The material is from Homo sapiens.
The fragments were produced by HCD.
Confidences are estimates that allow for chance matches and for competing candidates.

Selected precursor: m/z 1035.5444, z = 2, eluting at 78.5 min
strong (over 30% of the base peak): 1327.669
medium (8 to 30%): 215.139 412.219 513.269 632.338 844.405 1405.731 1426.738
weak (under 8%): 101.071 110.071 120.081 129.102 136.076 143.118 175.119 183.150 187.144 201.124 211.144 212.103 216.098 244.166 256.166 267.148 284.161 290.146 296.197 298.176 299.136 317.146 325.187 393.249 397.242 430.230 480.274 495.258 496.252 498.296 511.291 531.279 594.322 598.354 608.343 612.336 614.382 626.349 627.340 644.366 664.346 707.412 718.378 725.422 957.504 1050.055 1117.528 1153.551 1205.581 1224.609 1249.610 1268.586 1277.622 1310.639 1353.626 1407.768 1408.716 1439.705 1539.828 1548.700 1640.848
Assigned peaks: y1 +R 175.119 | y6 632.338 | y8 +PD 844.405 | y9 +L 957.504 | y10 +C[Carbamidomethyl] 1117.528 | y12 +PI 1327.669 | y12²⁺ 664.346 | y13 +V 1426.738 | y14 +I 1539.828 | y15 +T 1640.848 | b2 +TL 215.139 | b4 +SQ 430.230 | b5 +T 531.279 | b6 +I 644.366 | y12-NH3 1310.639 | y13-H2O 1408.716 | b3-H2O 284.161 | b4-H2O 412.219 | b5-H2O 513.269 | b6-H2O 626.349 | b6-NH3 627.340 | b7-H2O 725.422 | a2 187.144 | int PI-CO 183.150 | int LS 201.124 | int PI 211.144 | int SQ 216.098 | int SQT-H2O 299.136 | int SQT 317.146 | imm(Q) 101.071
Peptide: TLSQTIVPIC[Carbamidomethyl]LPDSGLAER 99%
Modified residues: carbamidomethylation on C10 | Elemental formula: C89H152N24O30S | Monoisotopic mass: 2069.0827 Da | Bonds covered: 10 of 18 | Source protein: Vitamin K-dependent protein C (PROC, P04070) | Location: 310-328 | Order taken from the database: T1-L2, S3-Q4, P8-I9, P12-D13, S14-E18